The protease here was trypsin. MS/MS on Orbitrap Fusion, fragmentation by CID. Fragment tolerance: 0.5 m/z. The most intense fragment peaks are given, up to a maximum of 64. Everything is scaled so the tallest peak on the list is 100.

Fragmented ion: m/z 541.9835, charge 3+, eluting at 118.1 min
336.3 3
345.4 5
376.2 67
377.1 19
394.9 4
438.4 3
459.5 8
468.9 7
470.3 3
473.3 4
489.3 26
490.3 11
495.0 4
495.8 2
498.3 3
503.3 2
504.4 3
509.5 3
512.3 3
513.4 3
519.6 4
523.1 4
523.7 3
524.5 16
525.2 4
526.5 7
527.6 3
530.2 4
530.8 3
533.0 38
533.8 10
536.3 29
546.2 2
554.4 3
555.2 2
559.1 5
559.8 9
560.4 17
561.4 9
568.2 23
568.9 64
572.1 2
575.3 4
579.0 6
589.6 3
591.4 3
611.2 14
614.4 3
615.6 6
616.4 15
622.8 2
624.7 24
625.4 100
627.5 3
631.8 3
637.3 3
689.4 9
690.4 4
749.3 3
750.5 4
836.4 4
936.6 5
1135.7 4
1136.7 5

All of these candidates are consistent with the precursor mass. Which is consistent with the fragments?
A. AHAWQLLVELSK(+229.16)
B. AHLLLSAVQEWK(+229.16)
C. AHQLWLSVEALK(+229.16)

C, namely AHQLWLSVEALK(+229.16). b and y ions with a match: 4 for A, 4 for B and 14 for C.

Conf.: 99%
Assignments:
- 376.2: y1
- 489.3: y2
- 560.4: y3
- 689.4: y4
- 438.4: y6(2+)
- 495.0: y7(2+)
- 749.3: b6
- 836.4: b7
- 533.0: b9(2+)
- 568.2: b10(2+)
- 624.7: b11(2+)
- 559.8: b10-NH3(2+) or b10-H2O(2+)
- 536.3: prec-H2O(3+)
- 377.1: y1 13C
- 490.3: y2 13C
- 690.4: y4 13C